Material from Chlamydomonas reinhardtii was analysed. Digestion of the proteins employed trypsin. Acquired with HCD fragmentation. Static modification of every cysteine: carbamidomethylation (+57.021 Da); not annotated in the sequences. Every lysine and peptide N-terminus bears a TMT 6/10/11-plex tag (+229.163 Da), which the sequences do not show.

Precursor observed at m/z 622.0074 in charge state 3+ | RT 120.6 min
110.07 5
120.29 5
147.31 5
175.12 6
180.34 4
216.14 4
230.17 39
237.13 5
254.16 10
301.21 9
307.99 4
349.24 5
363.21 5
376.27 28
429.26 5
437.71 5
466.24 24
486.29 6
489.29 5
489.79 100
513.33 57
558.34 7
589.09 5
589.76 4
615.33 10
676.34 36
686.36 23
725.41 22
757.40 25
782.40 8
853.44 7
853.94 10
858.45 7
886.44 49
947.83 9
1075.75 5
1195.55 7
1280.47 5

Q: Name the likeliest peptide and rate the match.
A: AQGEAAEPRPDHK (0.99)

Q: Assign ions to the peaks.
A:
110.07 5 H immonium
120.29 5 none
147.31 5 none
175.12 6 none
180.34 4 none
216.14 4 none
230.17 39 intact tag
237.13 5 none
254.16 10 internal PR
301.21 9 b1
307.99 4 none
349.24 5 none
363.21 5 y4(2+)
376.27 28 y1
429.26 5 b2
437.71 5 none
466.24 24 internal PRPD
486.29 6 b3
489.29 5 none
489.79 100 y6(2+)
513.33 57 y2
558.34 7 none
589.09 5 none
589.76 4 none
615.33 10 b4
676.34 36 b11(2+)
686.36 23 b5
725.41 22 y4
757.40 25 b6
782.40 8 y12(2+)
853.44 7 none
853.94 10 none
858.45 7 a7
886.44 49 b7
947.83 9 none
1075.75 5 none
1195.55 7 none
1280.47 5 none

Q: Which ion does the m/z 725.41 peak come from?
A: The signal at m/z 725.41 is annotated y4: the last 4 residues (PDHK), charge 1+.

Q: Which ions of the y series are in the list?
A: y1, y2, y4, y6 and y12.

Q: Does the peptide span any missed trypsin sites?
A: None were missed.